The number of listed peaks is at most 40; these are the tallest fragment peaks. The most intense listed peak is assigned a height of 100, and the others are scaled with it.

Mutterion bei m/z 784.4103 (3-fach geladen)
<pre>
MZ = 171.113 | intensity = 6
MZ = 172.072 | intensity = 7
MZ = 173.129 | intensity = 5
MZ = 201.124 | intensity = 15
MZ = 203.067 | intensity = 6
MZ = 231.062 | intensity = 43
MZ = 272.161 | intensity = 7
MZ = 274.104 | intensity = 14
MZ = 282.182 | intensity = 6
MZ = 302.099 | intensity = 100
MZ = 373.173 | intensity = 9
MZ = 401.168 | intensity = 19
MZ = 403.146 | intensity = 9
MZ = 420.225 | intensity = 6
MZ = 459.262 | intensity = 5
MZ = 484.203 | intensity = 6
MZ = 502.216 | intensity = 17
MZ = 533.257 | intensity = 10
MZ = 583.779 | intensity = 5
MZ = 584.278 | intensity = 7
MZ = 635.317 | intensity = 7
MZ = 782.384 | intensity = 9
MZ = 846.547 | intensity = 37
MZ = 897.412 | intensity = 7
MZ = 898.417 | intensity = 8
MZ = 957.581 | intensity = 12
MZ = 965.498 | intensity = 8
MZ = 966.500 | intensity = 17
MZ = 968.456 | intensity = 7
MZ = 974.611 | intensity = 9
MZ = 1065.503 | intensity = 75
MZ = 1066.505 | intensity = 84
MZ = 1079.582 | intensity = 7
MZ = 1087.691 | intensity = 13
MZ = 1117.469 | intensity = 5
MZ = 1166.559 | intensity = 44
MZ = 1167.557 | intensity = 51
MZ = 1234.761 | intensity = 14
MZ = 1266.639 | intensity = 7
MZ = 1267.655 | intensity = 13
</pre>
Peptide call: NGSEETEEQLFIQPVYVLKK
ID confidence: 90%
Modifications: none | Calculated mass: 2350.2056 Da | Share of listed intensity explained: 13% | Backbone bonds with an ion: 5 of 19 | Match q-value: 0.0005 | Protein's organism: Plasmodium falciparum | Observed mass: 2350.209 Da
Fragment annotation:
<pre>
MZ = 171.113 | intensity = 6 | assignment = n/a
MZ = 172.072 | intensity = 7 | assignment = b2
MZ = 173.129 | intensity = 5 | assignment = n/a
MZ = 201.124 | intensity = 15 | assignment = n/a
MZ = 203.067 | intensity = 6 | assignment = n/a
MZ = 231.062 | intensity = 43 | assignment = n/a
MZ = 272.161 | intensity = 7 | assignment = n/a
MZ = 274.104 | intensity = 14 | assignment = n/a
MZ = 282.182 | intensity = 6 | assignment = n/a
MZ = 302.099 | intensity = 100 | assignment = n/a
MZ = 373.173 | intensity = 9 | assignment = n/a
MZ = 401.168 | intensity = 19 | assignment = n/a
MZ = 403.146 | intensity = 9 | assignment = n/a
MZ = 420.225 | intensity = 6 | assignment = n/a
MZ = 459.262 | intensity = 5 | assignment = n/a
MZ = 484.203 | intensity = 6 | assignment = n/a
MZ = 502.216 | intensity = 17 | assignment = n/a
MZ = 533.257 | intensity = 10 | assignment = n/a
MZ = 583.779 | intensity = 5 | assignment = n/a
MZ = 584.278 | intensity = 7 | assignment = n/a
MZ = 635.317 | intensity = 7 | assignment = n/a
MZ = 782.384 | intensity = 9 | assignment = n/a
MZ = 846.547 | intensity = 37 | assignment = y7
MZ = 897.412 | intensity = 7 | assignment = n/a
MZ = 898.417 | intensity = 8 | assignment = n/a
MZ = 957.581 | intensity = 12 | assignment = y8-NH3
MZ = 965.498 | intensity = 8 | assignment = n/a
MZ = 966.500 | intensity = 17 | assignment = n/a
MZ = 968.456 | intensity = 7 | assignment = n/a
MZ = 974.611 | intensity = 9 | assignment = y8
MZ = 1065.503 | intensity = 75 | assignment = n/a
MZ = 1066.505 | intensity = 84 | assignment = n/a
MZ = 1079.582 | intensity = 7 | assignment = n/a
MZ = 1087.691 | intensity = 13 | assignment = y9
MZ = 1117.469 | intensity = 5 | assignment = b10
MZ = 1166.559 | intensity = 44 | assignment = n/a
MZ = 1167.557 | intensity = 51 | assignment = n/a
MZ = 1234.761 | intensity = 14 | assignment = y10
MZ = 1266.639 | intensity = 7 | assignment = n/a
MZ = 1267.655 | intensity = 13 | assignment = n/a
</pre>

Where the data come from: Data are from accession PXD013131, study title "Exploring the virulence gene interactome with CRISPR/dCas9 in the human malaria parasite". Sample from Plasmodium falciparum 3D7. Sample conditions: strain: 3D7. Cleavage enzyme: trypsin. The instrument in this experiment was Q Exactive HF-X; ions were fragmented by HCD.